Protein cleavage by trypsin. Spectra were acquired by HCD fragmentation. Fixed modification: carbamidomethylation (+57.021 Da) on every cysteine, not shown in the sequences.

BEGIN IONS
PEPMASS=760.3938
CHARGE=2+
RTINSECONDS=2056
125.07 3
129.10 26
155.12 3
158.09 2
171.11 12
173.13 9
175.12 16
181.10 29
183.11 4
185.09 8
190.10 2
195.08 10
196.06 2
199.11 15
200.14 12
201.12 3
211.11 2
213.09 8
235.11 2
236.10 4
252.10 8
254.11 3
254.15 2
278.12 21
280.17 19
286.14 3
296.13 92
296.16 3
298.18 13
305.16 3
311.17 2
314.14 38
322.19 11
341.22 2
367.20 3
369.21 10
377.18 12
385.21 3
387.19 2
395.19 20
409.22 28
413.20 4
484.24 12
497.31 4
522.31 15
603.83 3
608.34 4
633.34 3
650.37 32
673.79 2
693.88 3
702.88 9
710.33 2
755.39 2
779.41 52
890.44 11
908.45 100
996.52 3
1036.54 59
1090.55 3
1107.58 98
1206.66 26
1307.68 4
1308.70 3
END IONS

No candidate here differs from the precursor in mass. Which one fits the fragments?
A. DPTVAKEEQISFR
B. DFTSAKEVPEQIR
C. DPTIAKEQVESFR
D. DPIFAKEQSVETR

Answer: A, DPTVAKEEQISFR.

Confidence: 0.99
Marked peaks: y7 908.45 | y9 1107.58 | b3-H2O 296.13 | y8 1036.54 | y6 779.41 | b3 314.14 | y5 650.37 | PT-H2O internal 181.10 | y3 409.22 | y10 1206.66 | b4-H2O 395.19 | PTV-H2O internal 280.17 | y1 175.12 | y4 522.31 | PT internal 199.11 | PTV internal 298.18 | b5 484.24 | AK internal 200.14 | VA internal 171.11 | y2 322.19 | y7-H2O 890.44 | b2-H2O 195.08 | PTVA internal 369.21 | TV-CO internal 173.13 | y12++ 702.88 | a2 185.09 | b2 213.09 | b4 413.20 | TV-H2O internal 183.11 | PTVAK internal 497.31 | y10++ 603.83 | y5-NH3 633.34 | a3 286.14 | TV internal 201.12 | a4 385.21 | y2-NH3 305.16 | y12-H2O++ 693.88 | y1-NH3 158.09 | KEE internal 387.19 | SF internal 235.11